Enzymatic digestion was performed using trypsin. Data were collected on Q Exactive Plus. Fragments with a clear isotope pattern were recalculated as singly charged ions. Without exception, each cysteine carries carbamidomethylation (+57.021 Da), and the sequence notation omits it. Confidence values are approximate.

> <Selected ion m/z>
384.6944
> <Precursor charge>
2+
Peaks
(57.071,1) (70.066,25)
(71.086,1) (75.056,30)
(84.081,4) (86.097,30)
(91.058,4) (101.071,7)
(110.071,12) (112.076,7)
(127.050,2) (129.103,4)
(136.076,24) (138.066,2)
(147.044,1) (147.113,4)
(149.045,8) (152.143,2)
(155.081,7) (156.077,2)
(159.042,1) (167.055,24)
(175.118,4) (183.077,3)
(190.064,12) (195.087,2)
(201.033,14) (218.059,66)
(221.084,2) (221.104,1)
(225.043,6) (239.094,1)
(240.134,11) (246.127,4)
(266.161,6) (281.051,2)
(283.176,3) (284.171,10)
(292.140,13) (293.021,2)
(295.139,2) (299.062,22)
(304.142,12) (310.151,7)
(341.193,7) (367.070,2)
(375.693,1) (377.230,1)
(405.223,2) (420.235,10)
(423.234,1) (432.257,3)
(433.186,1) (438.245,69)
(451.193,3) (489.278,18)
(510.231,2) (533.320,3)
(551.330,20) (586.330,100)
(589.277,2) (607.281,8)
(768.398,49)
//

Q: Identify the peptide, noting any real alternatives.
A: GCIPGHK [very strong]

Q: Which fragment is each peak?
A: 147.11 = y1; 284.17 = y2; 341.19 = y3; 438.25 = y4; 551.33 = y5; 218.06 = b2; 129.10 = y1-H2O; 266.16 = y2-H2O; 420.24 = y4-H2O; 190.06 = a2; 375.69 = prec-H2O(2+); 292.14 = internal PGH; 405.22 = internal IPGH; 70.07 = immonium P; 84.08 = immonium K-NH3; 86.10 = immonium L/I; 110.07 = immonium H

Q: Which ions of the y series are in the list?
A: y1, y2, y3, y4 and y5.

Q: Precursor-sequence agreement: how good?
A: Computed m/z 384.6947, giving -0.8 ppm error.

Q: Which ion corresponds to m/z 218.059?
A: The annotation at m/z 218.059 is b2, which stands for the first 2 residues (GC), charge 1+.